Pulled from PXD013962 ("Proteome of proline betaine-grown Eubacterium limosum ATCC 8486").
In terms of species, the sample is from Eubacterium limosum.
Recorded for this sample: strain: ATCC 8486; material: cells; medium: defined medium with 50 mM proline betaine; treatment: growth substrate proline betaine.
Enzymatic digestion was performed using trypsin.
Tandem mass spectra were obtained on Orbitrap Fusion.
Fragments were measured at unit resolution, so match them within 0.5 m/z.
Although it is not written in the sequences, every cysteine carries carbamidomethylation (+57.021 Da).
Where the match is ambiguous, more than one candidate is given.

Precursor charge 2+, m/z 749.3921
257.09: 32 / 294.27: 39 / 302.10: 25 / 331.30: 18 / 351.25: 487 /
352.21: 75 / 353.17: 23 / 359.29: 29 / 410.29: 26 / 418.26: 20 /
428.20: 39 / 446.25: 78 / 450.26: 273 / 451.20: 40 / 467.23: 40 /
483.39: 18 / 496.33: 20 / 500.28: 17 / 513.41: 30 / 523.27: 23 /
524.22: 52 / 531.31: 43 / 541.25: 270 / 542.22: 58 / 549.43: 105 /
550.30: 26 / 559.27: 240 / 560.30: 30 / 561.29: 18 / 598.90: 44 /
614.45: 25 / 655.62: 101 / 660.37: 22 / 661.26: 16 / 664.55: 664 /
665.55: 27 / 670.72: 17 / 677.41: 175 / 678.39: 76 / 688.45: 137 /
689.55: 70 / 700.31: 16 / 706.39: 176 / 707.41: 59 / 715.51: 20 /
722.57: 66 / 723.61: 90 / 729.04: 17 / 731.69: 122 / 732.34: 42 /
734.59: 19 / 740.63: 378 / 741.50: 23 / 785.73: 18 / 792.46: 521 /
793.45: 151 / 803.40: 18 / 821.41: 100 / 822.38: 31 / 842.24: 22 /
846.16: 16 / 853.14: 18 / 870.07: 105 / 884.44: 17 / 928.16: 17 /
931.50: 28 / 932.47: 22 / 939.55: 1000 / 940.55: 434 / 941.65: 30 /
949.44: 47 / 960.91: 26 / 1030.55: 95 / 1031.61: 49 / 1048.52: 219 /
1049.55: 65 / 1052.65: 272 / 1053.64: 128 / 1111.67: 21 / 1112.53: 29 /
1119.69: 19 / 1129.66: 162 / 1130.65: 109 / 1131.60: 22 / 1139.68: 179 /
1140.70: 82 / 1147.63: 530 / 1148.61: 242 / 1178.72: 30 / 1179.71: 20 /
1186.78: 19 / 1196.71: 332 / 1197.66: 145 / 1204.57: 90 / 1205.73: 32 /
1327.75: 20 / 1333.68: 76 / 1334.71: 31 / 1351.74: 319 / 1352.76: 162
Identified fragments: 294.27 = y2; 351.25 = y3; 450.26 = y4; 549.43 = y5; 677.41 = y6; 792.46 = y7; 939.55 = y8; 1052.65 = y9; 1139.68 = y10; 1196.71 = y11; 598.90 = y11 2+; 664.55 = y12 2+; 302.10 = b3; 359.29 = b4; 446.25 = b5; 559.27 = b6; 706.39 = b7; 821.41 = b8; 949.44 = b9; 1048.52 = b10; 1147.63 = b11; 1204.57 = b12; 1351.74 = b13; 660.37 = y6-NH3; 1178.72 = y11-H2O; 655.62 = y12-H2O 2+; 428.20 = b5-H2O; 541.25 = b6-H2O; 688.45 = b7-H2O; 803.40 = b8-H2O; 931.50 = b9-H2O; 1030.55 = b10-H2O; 1129.66 = b11-H2O; 1333.68 = b13-H2O; 740.63 = precursor-H2O 2+; 352.21 = y3 M+1; 451.20 = y4 M+1; 542.22 = b6-H2O M+1; 550.30 = y5 M+1; 560.30 = b6 M+1; 689.55 = b7-H2O M+1; 707.41 = b7 M+1; 793.45 = y7 M+1; 822.38 = b8 M+1; 940.55 = y8 M+1; 1049.55 = b10 M+1; 1053.64 = y9 M+1; 1140.70 = y10 M+1; 1148.61 = b11 M+1; 1197.66 = y11 M+1; 1205.73 = b12 M+1; 1352.76 = b13 M+1
ID: GLMGSLFDQVVGFK
Certainty: high, 99%
Modified residues: none | Matched intensity: 85% | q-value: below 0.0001 | Precursor neutral mass: 1496.770 Da | Order not shown by the fragments: G1-L2